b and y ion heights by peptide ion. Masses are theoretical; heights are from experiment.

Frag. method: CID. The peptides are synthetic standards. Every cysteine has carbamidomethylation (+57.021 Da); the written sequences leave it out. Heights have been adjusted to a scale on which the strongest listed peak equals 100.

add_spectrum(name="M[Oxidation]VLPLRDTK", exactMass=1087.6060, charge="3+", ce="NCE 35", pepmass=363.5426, peaks=[(147.113, 2, "y(1)+"), (182.097, 1, "y(3)++"), (247.111, 13, "b(2)+"), (248.160, 68, "y(2)+"), (260.148, 1, "y(4)++"), (316.690, 1, "y(5)++"), (360.195, 1, "b(3)+"), (363.720, 1, "b(6)++"), (365.216, 1, "y(6)++"), (421.234, 71, "b(7)++"), (421.758, 100, "y(7)++"), (457.248, 1, "b(4)+"), (471.293, 14, "y(8)++"), (471.758, 14, "b(8)++"), (519.289, 1, "y(4)+"), (570.332, 1, "b(5)+"), (632.373, 1, "y(5)+"), (729.425, 1, "y(6)+"), (842.509, 1, "y(7)+")])

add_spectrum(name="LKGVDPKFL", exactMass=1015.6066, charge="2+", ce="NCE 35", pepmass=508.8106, peaks=[(242.186, 30, "b(2)+"), (252.663, 1, "y(4)++"), (257.155, 1, "b(5)++"), (279.170, 28, "y(2)+"), (299.208, 2, "b(3)+"), (369.729, 1, "b(7)++"), (388.221, 1, "y(7)++"), (398.276, 10, "b(4)+"), (407.265, 7, "y(3)+"), (443.263, 52, "b(8)++"), (452.269, 25, "y(8)++"), (504.318, 10, "y(4)+"), (513.303, 16, "b(5)+"), (610.356, 1, "b(6)+"), (619.345, 13, "y(5)+"), (718.413, 3, "y(6)+"), (738.451, 39, "b(7)+"), (775.435, 100, "y(7)+"), (885.519, 3, "b(8)+"), (903.530, 2, "y(8)+")])

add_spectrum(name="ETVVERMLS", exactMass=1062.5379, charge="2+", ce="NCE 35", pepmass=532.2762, peaks=[(219.134, 9, "y(2)+"), (231.098, 4, "b(2)+"), (318.163, 1, "y(5)++"), (330.166, 8, "b(3)+"), (350.174, 6, "y(3)+"), (357.693, 1, "b(6)++"), (367.697, 6, "y(6)++"), (417.231, 6, "y(7)++"), (423.213, 14, "b(7)++"), (429.234, 8, "b(4)+"), (467.755, 2, "y(8)++"), (479.755, 100, "b(8)++"), (506.276, 25, "y(4)+"), (558.277, 2, "b(5)+"), (635.318, 49, "y(5)+"), (714.378, 4, "b(6)+"), (734.387, 33, "y(6)+"), (833.455, 15, "y(7)+"), (845.419, 16, "b(7)+"), (958.503, 5, "b(8)+")])

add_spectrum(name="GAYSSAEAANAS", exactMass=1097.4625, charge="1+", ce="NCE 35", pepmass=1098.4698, peaks=[(362.167, 1, "y(4)+"), (379.161, 1, "b(4)+"), (433.204, 1, "y(5)+"), (466.193, 1, "b(5)+"), (537.230, 1, "b(6)+"), (562.247, 2, "y(6)+"), (633.284, 1, "y(7)+"), (666.273, 4, "b(7)+"), (720.316, 1, "y(8)+"), (737.310, 12, "b(8)+"), (807.348, 2, "y(9)+"), (808.347, 26, "b(9)+"), (922.390, 18, "b(10)+"), (970.411, 3, "y(10)+"), (993.427, 100, "b(11)+"), (1041.448, 1, "y(11)+")])

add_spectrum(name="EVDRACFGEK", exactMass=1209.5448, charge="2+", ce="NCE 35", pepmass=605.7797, peaks=[(229.118, 1, "b(2)+"), (276.155, 8, "y(2)+"), (286.145, 1, "b(5)++"), (320.642, 1, "y(5)++"), (333.177, 21, "y(3)+"), (344.145, 2, "b(3)+"), (356.160, 1, "y(6)++"), (366.161, 1, "b(6)++"), (434.211, 84, "y(7)++"), (439.695, 2, "b(7)++"), (468.206, 1, "b(8)++"), (480.245, 25, "y(4)+"), (491.724, 16, "y(8)++"), (500.246, 11, "b(4)+"), (532.727, 9, "b(9)++"), (541.258, 68, "y(9)++"), (571.283, 13, "b(5)+"), (640.276, 18, "y(5)+"), (711.313, 21, "y(6)+"), (731.314, 25, "b(6)+"), (867.414, 10, "y(7)+"), (878.383, 27, "b(7)+"), (935.404, 26, "b(8)+"), (982.441, 9, "y(8)+"), (1064.447, 100, "b(9)+"), (1081.510, 6, "y(9)+")])

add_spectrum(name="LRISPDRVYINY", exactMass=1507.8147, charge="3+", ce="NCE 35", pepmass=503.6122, peaks=[(182.081, 16, "y(1)+"), (235.658, 1, "b(4)++"), (270.192, 1, "b(2)+"), (284.184, 1, "b(5)++"), (296.124, 8, "y(2)+"), (341.698, 1, "b(6)++"), (383.277, 1, "b(3)+"), (409.208, 3, "y(3)+"), (414.224, 1, "y(6)++"), (419.748, 3, "b(7)++"), (469.283, 6, "b(8)++"), (470.309, 1, "b(4)+"), (520.264, 1, "y(8)++"), (550.814, 54, "b(9)++"), (563.780, 1, "y(9)++"), (572.271, 1, "y(4)+"), (607.356, 48, "b(10)++"), (620.322, 1, "y(10)++"), (664.378, 100, "b(11)++"), (671.340, 1, "y(5)+"), (682.388, 1, "b(6)+"), (698.373, 1, "y(11)++"), (1039.521, 1, "y(8)+")])

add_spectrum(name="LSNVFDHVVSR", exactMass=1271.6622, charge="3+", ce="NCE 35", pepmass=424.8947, peaks=[(131.579, 1, "y(2)++"), (175.119, 1, "y(1)+"), (181.113, 1, "y(3)++"), (201.123, 12, "b(2)+"), (262.151, 1, "y(2)+"), (299.177, 7, "y(5)++"), (315.166, 2, "b(3)+"), (356.690, 4, "y(6)++"), (361.219, 8, "y(3)+"), (407.198, 2, "b(7)++"), (414.235, 5, "b(4)+"), (430.225, 5, "y(7)++"), (456.732, 1, "b(8)++"), (460.288, 5, "y(4)+"), (479.759, 12, "y(8)++"), (506.267, 1, "b(9)++"), (561.303, 1, "b(5)+"), (580.296, 100, "y(10)++"), (597.347, 2, "y(5)+"), (676.330, 1, "b(6)+"), (712.374, 2, "y(6)+"), (813.389, 1, "b(7)+"), (859.442, 2, "y(7)+"), (958.510, 1, "y(8)+")])

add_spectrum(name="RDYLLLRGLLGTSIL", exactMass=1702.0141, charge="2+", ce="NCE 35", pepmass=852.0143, peaks=[(245.186, 2, "y(2)+"), (272.135, 23, "b(2)+"), (332.218, 1, "y(3)+"), (433.266, 1, "y(4)+"), (435.199, 3, "b(3)+"), (465.780, 8, "b(7)++"), (490.287, 4, "y(5)+"), (494.290, 6, "b(8)++"), (548.283, 7, "b(4)+"), (550.832, 9, "b(9)++"), (578.377, 2, "y(11)++"), (603.371, 3, "y(6)+"), (607.374, 13, "b(10)++"), (635.885, 7, "b(11)++"), (661.367, 15, "b(5)+"), (686.409, 11, "b(12)++"), (716.450, 40, "y(13)++"), (716.455, 40, "y(7)+"), (729.925, 27, "b(13)++"), (773.477, 4, "y(8)+"), (773.964, 4, "y(14)++"), (774.451, 20, "b(6)+"), (786.467, 50, "b(14)++"), (929.578, 10, "y(9)+"), (930.552, 21, "b(7)+"), (987.573, 3, "b(8)+"), (1042.662, 12, "y(10)+"), (1100.657, 3, "b(9)+"), (1155.746, 11, "y(11)+"), (1213.742, 12, "b(10)+"), (1268.830, 10, "y(12)+"), (1270.763, 1, "b(11)+"), (1371.811, 1, "b(12)+"), (1431.893, 100, "y(13)+"), (1458.843, 1, "b(13)+"), (1546.920, 14, "y(14)+"), (1571.927, 1, "b(14)+")])

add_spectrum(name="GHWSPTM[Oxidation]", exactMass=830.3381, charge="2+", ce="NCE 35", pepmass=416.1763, peaks=[(166.053, 49, "y(1)+"), (195.088, 6, "b(2)+"), (267.101, 7, "y(2)+"), (283.130, 1, "b(5)++"), (333.653, 1, "b(6)++"), (364.154, 35, "y(3)+"), (381.167, 10, "b(3)+"), (387.666, 1, "y(6)++"), (451.186, 8, "y(4)+"), (468.199, 32, "b(4)+"), (565.252, 6, "b(5)+"), (637.265, 5, "y(5)+"), (666.299, 100, "b(6)+")])

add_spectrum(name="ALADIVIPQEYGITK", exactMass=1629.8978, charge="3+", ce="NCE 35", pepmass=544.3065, peaks=[(181.126, 1, "y(3)++"), (185.128, 6, "b(2)+"), (248.160, 1, "y(2)+"), (256.166, 1, "b(3)+"), (291.168, 1, "y(5)++"), (361.245, 1, "y(3)+"), (371.193, 2, "b(4)+"), (418.266, 1, "y(4)+"), (419.719, 1, "y(7)++"), (468.245, 83, "y(8)++"), (484.277, 5, "b(5)+"), (524.787, 14, "y(9)++"), (574.322, 4, "y(10)++"), (581.329, 3, "y(5)+"), (583.345, 22, "b(6)+"), (630.864, 3, "y(11)++"), (688.377, 11, "y(12)++"), (696.429, 20, "b(7)+"), (710.372, 5, "y(6)+"), (723.896, 100, "y(13)++"), (780.438, 3, "y(14)++"), (793.482, 1, "b(8)+"), (838.430, 1, "y(7)+"), (921.540, 1, "b(9)+"), (935.483, 25, "y(8)+"), (1048.567, 2, "y(9)+"), (1050.583, 1, "b(10)+"), (1147.636, 1, "y(10)+"), (1270.668, 1, "b(12)+")])

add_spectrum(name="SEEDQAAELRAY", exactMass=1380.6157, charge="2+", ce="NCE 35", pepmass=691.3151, peaks=[(217.082, 10, "b(2)+"), (253.118, 22, "y(2)+"), (346.124, 8, "b(3)+"), (397.214, 5, "y(7)++"), (409.219, 100, "y(3)+"), (461.151, 13, "b(4)+"), (461.243, 13, "y(8)++"), (518.757, 4, "y(9)++"), (522.303, 74, "y(4)+"), (589.210, 18, "b(5)+"), (651.346, 56, "y(5)+"), (660.247, 40, "b(6)+"), (722.383, 37, "y(6)+"), (731.284, 24, "b(7)+"), (793.420, 25, "y(7)+"), (860.327, 22, "b(8)+"), (921.479, 8, "y(8)+"), (973.411, 22, "b(9)+"), (1036.506, 6, "y(9)+"), (1129.512, 14, "b(10)+"), (1165.548, 4, "y(10)+"), (1200.549, 2, "b(11)+")])